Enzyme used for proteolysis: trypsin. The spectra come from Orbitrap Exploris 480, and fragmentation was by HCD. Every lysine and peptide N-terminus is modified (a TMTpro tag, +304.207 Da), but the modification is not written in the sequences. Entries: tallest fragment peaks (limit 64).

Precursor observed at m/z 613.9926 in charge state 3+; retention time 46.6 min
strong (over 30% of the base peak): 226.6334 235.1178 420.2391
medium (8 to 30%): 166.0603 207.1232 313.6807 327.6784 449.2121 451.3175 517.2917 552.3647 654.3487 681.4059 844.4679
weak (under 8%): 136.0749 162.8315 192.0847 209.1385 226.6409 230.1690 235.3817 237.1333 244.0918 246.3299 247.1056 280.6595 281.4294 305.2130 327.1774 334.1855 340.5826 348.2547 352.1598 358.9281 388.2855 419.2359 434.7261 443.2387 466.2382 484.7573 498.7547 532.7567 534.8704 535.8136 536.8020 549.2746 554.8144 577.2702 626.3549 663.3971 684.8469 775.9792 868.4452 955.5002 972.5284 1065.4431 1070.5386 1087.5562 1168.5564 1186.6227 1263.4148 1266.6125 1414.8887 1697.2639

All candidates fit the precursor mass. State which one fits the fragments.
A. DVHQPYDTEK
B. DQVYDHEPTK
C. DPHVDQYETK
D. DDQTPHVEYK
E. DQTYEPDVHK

Selected: C, DPHVDQYETK. How many b and y ions match? 3 for A, 3 for B, 14 for C, 3 for D and 2 for E.

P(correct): 0.99
Fragment ions:
  451.3175 y1
  552.3647 y2
  681.4059 y3
  844.4679 y4
  972.5284 y5
  1087.5562 y6
  1186.6227 y7
  420.2391 b1
  517.2917 b2
  654.3487 b3
  327.6784 b3++
  868.4452 b5
  434.7261 b5++
  498.7547 b6++
  663.3971 y3-H2O
  955.5002 y5-NH3
  626.3549 a3
  207.1232 internal PH-CO
  209.1385 internal HV-CO
  235.1178 internal PH
  237.1333 internal HV
  244.0918 internal DQ
  334.1855 internal PHV
  352.1598 internal HVD
  449.2121 internal PHVD
  577.2702 internal PHVDQ
  136.0749 imm(Y)
  305.2130 tag ion